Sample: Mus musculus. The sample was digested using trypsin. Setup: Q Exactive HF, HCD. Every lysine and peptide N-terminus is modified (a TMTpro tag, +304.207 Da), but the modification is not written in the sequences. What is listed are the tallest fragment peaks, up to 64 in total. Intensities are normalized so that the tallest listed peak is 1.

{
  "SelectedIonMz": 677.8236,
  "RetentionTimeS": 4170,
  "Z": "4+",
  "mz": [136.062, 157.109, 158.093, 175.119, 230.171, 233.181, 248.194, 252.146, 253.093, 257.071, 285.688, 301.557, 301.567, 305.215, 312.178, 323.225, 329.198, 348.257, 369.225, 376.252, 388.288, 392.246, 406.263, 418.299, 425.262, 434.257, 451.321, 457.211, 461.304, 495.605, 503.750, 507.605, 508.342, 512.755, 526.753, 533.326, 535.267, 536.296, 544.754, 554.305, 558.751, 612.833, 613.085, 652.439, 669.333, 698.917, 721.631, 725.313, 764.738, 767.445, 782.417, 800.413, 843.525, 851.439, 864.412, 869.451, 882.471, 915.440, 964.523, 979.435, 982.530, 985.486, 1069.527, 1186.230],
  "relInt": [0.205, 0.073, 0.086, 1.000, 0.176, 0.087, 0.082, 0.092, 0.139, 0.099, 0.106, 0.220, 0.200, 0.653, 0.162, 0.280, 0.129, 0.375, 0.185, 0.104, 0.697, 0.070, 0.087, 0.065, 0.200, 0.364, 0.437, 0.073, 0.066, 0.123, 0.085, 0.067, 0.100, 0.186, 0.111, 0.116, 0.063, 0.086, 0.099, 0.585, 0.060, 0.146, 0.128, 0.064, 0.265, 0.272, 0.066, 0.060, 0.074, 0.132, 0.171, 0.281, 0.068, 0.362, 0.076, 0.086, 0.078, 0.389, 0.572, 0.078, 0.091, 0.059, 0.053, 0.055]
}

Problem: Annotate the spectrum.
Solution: 157.109 y1-H2O, 158.093 y1-NH3, 175.119 y1, 253.093 DH internal, 305.215 intact tag, 312.178 y2, 406.263 a1, 425.262 y3, 434.257 b1, 533.326 b2, 536.296 y4-H2O, 554.305 y4, 558.751 b7-H3PO4++, 669.333 y5, 698.917 y9-H3PO4++, 767.445 y10-H3PO4++, 782.417 y6, 851.439 y7-H3PO4, 864.412 b5-H3PO4, 882.471 y12-H3PO4++, 964.523 y8-H3PO4, 979.435 b6-H3PO4

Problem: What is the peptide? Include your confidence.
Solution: {"EVS[+79.9663]M[+15.9949]DDHKLS[+79.9663]LDELHR": "secure"}